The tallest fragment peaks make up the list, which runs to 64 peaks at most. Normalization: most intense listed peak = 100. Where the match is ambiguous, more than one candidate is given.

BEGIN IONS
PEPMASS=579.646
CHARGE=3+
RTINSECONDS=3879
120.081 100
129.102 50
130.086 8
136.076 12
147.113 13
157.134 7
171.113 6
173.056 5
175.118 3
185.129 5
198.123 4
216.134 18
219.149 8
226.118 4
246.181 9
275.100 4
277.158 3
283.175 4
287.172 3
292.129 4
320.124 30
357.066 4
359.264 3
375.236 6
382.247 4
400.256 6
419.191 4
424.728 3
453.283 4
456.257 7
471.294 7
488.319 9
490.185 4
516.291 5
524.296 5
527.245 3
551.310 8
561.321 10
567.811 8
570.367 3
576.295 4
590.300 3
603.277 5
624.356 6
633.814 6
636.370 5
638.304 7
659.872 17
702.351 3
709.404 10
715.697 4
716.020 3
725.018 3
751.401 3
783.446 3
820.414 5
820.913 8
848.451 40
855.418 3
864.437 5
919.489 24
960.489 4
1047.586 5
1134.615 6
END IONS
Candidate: DGFVALSKAPDNYIVK [almost certain, 99%]
Modifications: none | Theoretical neutral mass: 1735.9145 Da | Explained intensity: 73% | Bond coverage: 13 of 15 | Observed mass: 1735.916 Da | Order not fixed by the main ion series: D1-G2, N12-Y13
Fragment assignments:
  120.081 imm(F)
  129.102 y1-H2O
  848.451 y7
  320.124 b3
  919.489 y8
  216.134 int. SK
  659.872 y12 2+
  147.113 y1
  136.076 imm(Y)
  709.404 y13 2+
  246.181 y2
  130.086 y1-NH3
  567.811 y10 2+
  157.134 int. AL-CO
  1134.615 y10
  400.256 int. ALSK
  171.113 int. VA
  624.356 y11 2+
  185.129 int. AL
  603.277 int. PDNYI
  636.370 y5
  173.056 b2
  524.296 y9 2+
  1047.586 y9
  198.123 int. SK-H2O
  419.191 b4
  292.129 a3
  287.172 int. SKA
  751.401 y6
  359.264 y3
  424.728 y7 2+

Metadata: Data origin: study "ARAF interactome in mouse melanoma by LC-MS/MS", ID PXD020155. This one is from Mus musculus. Sample details: strain: NRAS-mutated mouse melanoma cells; material: cultured melanoma cells; medium: HAM F-12 with 10% fetal bovine serum; extract: anti-ARAF immunoprecipitation, on-bead tryptic digest. enzyme=trypsin. These are HCD spectra acquired on Q Exactive HF-X.